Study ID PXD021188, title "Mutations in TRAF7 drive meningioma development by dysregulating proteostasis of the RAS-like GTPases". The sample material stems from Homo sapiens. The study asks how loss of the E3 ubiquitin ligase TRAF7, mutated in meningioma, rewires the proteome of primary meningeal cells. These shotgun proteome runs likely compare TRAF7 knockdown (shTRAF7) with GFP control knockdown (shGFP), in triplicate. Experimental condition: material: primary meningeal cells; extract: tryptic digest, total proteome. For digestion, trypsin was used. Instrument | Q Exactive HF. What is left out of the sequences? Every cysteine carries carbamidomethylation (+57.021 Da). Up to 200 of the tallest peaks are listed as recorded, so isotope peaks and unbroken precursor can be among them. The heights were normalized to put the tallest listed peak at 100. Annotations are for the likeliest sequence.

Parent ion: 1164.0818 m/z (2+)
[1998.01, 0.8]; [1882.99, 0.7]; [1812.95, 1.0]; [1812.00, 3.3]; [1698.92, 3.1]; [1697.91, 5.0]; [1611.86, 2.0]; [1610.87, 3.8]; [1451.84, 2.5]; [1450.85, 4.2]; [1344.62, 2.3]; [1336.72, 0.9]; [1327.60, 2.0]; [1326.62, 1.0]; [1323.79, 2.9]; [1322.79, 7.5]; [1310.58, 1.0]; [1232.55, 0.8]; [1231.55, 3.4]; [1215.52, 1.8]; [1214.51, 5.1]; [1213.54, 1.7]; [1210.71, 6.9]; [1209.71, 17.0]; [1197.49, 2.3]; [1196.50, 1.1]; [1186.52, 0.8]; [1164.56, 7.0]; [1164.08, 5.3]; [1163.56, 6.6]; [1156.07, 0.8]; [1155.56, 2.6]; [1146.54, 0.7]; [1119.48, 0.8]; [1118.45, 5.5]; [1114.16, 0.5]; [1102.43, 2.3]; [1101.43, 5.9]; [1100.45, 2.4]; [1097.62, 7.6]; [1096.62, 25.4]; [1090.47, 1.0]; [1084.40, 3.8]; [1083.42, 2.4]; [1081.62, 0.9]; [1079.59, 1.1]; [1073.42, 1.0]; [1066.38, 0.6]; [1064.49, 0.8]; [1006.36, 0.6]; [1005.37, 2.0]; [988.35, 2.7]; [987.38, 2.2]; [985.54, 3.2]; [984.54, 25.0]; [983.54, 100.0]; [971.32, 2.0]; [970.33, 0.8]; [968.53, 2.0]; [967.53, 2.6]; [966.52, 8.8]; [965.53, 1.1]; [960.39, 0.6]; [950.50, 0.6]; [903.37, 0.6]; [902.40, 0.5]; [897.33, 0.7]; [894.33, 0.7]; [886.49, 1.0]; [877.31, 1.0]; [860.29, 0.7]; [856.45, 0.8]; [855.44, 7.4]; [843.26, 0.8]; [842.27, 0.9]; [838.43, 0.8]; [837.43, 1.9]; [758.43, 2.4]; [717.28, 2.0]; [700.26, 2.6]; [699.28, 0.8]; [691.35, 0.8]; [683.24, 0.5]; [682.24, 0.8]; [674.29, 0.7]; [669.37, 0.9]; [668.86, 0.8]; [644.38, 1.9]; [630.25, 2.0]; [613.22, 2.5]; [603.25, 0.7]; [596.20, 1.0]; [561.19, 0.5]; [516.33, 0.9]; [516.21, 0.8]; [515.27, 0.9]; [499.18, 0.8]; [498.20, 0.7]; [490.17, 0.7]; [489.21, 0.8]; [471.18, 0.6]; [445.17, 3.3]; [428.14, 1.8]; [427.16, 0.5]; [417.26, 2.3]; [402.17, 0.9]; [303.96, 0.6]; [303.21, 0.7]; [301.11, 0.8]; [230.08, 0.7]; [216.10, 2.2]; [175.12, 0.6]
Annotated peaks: 303.21 y2 +RK, 417.26 y3 +N, 516.33 y4 +V, 644.38 y5 +Q, 758.43 y6 +N, 886.49 y7 +Q, 983.54 y8 +P, 1096.62 y9 +I, 1209.71 y10 +I, 1322.79 y11 +I, 1450.85 y12 +Q, 1610.87 y13 +C, 1697.91 y14 +S, 1882.99 y16 +AN, 1998.01 y17 +D, 216.10 b2 +NT, 445.17 b4 +ND, 516.21 b5 +A, 630.25 b6 +N, 717.28 b7 +S, 877.31 b8 +C, 1005.37 b9 +Q, 1118.45 b10 +I, 1231.55 b11 +I, 1344.62 b12 +I, 966.52 y8-NH3, 1079.59 y9-NH3, 427.16 b4-H2O, 428.14 b4-NH3, 499.18 b5-NH3, 613.22 b6-NH3, 860.29 b8-NH3, 988.35 b9-NH3, 1100.45 b10-H2O, 1101.43 b10-NH3, 1213.54 b11-H2O, 1214.51 b11-NH3, 1326.62 b12-H2O, 1327.60 b12-NH3, 1155.56 p-NH3 2+, 1164.08 p 2+, 230.08 int ND, 301.11 int NDA, 489.21 int SCQI, 490.17 int NSCQ, 515.27 int CQII, 984.54 y8 M+1, 985.54 y8 M+2, 1097.62 y9 M+1, 1102.43 b10-NH3 M+1, 1156.07 p-NH3 2+ M+1, 1210.71 y10 M+1, 1215.52 b11-NH3 M+1, 1232.55 b11 M+1, 1323.79 y11 M+1, 1451.84 y12 M+1, 1611.86 y13 M+1, 1698.92 y14 M+1
Candidate: NTNDANSCQIIIPQNQVNRK
How sure: firm
PTMs: only the fixed ones
Formula: C94H159N33O34S
Neutral mass: 2326.149 Da